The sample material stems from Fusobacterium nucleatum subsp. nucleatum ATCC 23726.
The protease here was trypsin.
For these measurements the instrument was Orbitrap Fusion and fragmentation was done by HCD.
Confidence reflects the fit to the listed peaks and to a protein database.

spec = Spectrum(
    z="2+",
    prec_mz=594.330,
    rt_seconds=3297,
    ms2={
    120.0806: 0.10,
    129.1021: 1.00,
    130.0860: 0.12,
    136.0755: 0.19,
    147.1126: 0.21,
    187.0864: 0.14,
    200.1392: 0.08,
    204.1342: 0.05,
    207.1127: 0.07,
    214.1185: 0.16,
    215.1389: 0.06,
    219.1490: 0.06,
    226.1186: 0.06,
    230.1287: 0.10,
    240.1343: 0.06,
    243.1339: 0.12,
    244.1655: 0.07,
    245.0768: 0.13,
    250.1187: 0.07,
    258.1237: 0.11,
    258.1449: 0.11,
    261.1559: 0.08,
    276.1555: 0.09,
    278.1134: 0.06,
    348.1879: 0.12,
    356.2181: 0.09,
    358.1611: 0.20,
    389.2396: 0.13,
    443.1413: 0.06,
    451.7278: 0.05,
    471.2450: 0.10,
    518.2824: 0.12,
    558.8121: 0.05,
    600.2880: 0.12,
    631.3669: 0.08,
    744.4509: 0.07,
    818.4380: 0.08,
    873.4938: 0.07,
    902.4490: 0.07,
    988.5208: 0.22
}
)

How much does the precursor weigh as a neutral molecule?
1186.645 Da; that is (m/z − 1.00728) times 2.

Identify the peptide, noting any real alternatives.
AKDELIEIEK (prob. 0.99)

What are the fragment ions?
147.1126,y1 +K
276.1555,y2 +E
389.2396,y3 +I
518.2824,y4 +E
631.3669,y5 +I
744.4509,y6 +L
873.4938,y7 +E
988.5208,y8 +D
558.8121,y9^2 +K
200.1392,b2 +AK
129.1021,y1-18
130.0860,y1-17
258.1449,y2-18
356.2181,ELI internal
358.1611,DEL internal
471.2450,DELI internal

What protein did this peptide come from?
ATP--cob(I)alamin adenosyltransferase (HMPREF0397_1337, D5RDQ2), residues 1043 to 1052.